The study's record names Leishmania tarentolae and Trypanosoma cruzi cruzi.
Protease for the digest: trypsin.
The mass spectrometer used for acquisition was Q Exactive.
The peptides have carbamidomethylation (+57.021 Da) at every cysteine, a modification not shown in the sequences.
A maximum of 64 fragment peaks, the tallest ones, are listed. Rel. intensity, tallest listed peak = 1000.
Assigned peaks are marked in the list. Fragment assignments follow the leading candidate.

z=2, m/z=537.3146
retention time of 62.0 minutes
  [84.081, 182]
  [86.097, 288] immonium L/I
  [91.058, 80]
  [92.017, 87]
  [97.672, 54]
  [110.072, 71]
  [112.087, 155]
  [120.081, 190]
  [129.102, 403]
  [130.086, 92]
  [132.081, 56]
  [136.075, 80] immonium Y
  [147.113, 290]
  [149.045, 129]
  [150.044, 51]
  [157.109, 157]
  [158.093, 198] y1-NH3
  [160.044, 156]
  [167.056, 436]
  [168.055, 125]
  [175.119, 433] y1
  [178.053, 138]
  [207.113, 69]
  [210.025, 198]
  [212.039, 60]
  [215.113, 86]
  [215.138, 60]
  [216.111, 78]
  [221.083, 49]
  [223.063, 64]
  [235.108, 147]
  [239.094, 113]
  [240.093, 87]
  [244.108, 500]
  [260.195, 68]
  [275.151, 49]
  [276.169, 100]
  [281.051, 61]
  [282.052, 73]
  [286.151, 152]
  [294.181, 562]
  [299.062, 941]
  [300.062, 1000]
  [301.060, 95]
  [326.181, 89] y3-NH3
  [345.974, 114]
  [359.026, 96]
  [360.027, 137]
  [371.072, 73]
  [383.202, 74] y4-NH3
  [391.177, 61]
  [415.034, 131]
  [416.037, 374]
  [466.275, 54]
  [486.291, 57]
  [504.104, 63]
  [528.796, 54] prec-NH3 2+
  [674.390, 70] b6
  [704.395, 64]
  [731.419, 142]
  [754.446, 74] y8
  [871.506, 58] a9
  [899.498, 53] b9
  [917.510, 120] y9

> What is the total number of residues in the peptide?
10 residues long.

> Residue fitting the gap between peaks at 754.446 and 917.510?
The observed gap, 163.064, agrees with the residue mass of tyrosine (Y), 163.063.

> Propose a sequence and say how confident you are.
1) RYGILAGPAR [0.99]

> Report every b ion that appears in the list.
b6 and b9.

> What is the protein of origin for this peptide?
Uncharacterized protein (LtaPh_1612200, A0A640KCQ4, Leishmania tarentolae), residues 1518 to 1527.